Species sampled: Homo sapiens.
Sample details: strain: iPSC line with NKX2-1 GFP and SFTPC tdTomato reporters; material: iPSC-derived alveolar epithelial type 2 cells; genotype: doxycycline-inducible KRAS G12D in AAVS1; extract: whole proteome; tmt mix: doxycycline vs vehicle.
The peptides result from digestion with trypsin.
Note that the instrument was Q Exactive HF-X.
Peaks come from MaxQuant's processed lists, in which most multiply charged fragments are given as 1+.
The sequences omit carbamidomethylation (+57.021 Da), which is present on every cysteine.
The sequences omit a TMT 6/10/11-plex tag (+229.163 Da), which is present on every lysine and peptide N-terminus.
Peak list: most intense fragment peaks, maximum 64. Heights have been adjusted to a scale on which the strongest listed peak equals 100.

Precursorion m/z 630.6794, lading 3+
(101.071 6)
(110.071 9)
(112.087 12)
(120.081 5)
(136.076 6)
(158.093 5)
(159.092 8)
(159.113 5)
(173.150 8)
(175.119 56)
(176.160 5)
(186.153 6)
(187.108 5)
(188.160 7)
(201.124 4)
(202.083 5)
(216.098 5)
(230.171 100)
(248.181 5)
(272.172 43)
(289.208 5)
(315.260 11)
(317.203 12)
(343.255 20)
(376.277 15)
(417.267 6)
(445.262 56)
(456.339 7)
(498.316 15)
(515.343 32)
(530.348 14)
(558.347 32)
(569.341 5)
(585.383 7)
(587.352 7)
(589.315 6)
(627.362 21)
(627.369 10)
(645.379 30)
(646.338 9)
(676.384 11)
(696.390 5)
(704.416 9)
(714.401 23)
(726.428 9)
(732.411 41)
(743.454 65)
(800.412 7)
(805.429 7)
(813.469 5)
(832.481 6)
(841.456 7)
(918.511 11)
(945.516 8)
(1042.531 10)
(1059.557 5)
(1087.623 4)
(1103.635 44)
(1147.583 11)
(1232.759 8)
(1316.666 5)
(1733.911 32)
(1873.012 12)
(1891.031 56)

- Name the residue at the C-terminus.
  It is arginine (R).

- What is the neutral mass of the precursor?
  1889.016 Da [(m/z − 1.00728) × 3].

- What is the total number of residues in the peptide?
  It contains 15 residues.

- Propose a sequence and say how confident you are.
  #1 SQISSVNSDVEALRR, probability 0.99

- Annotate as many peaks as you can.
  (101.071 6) imm Q
(110.071 9) none
(112.087 12) imm R-17
(120.081 5) none
(136.076 6) none
(158.093 5) y1-17
(159.092 8) none
(159.113 5) int. SV-28
(173.150 8) none
(175.119 56) y1
(176.160 5) none
(186.153 6) none
(187.108 5) int. SV
(188.160 7) none
(201.124 4) int. IS
(202.083 5) int. NS
(216.098 5) none
(230.171 100) cleaved tag
(248.181 5) none
(272.172 43) none
(289.208 5) a1
(315.260 11) none
(317.203 12) b1
(343.255 20) none
(376.277 15) none
(417.267 6) a2
(445.262 56) b2
(456.339 7) none
(498.316 15) y4-17
(515.343 32) y4
(530.348 14) a3
(558.347 32) b3
(569.341 5) none
(585.383 7) none
(587.352 7) none
(589.315 6) none
(627.362 21) y5-17
(627.369 10) b4-18
(645.379 30) b4
(646.338 9) none
(676.384 11) none
(696.390 5) none
(704.416 9) a5
(714.401 23) b5-18
(726.428 9) y6-17
(732.411 41) b5
(743.454 65) y6
(800.412 7) none
(805.429 7) none
(813.469 5) b6-18
(832.481 6) none
(841.456 7) y7-17
(918.511 11) none
(945.516 8) b7
(1042.531 10) y9-17
(1059.557 5) y9
(1087.623 4) none
(1103.635 44) none
(1147.583 11) b9
(1232.759 8) none
(1316.666 5) none
(1733.911 32) none
(1873.012 12) none
(1891.031 56) none

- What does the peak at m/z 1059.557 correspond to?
  For m/z 1059.557, the assignment is y9: the last 9 residues (NSDVEALRR), charge 1+.

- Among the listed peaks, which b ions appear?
  b1, b2, b3, b4, b5, b7 and b9.

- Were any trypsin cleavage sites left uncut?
  After R14; 1 in total.